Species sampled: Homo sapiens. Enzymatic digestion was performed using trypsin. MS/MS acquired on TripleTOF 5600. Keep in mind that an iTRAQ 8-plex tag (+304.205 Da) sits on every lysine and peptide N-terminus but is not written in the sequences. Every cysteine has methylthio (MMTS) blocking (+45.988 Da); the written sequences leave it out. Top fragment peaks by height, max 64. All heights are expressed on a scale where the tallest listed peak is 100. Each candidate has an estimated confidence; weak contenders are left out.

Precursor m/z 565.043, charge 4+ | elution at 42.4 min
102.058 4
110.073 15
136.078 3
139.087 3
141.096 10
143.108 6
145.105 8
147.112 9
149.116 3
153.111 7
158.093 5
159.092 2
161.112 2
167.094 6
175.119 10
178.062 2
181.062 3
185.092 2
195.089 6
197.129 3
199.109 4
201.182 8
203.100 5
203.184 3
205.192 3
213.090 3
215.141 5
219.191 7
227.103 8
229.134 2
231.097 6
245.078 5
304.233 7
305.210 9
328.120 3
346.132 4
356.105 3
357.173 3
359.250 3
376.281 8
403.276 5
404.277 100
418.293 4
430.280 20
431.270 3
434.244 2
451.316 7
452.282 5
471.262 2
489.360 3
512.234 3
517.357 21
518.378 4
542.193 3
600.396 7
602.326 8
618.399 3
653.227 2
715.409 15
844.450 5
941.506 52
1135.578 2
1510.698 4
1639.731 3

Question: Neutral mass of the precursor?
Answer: Using (m/z − 1.00728) × 4, the mass is 2256.143 Da.

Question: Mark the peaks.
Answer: y1 +R (175.119), y4 +AIA (430.280), y6 +GD (602.326), y7 +I (715.409), y8 +E (844.450), y9 +P (941.506), y9(2+) (471.262), y11 +GH (1135.578), y14 +DEM (1510.698), y15 +E (1639.731), b1 +V (404.277), b2 +L (517.357), y1-NH3 (158.093), b3-H2O (600.396), a1 (376.281), int GH-CO (167.094), int GH (195.089), int LT-H2O (197.129), int PE-CO (199.109), int LT (215.141), int PE (227.103), int TE (231.097), int ED (245.078), int PEIGD (512.234), imm. H (110.073), intact tag (305.210)

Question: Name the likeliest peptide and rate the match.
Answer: VLTEDEMGHPEIGDAIAR, confident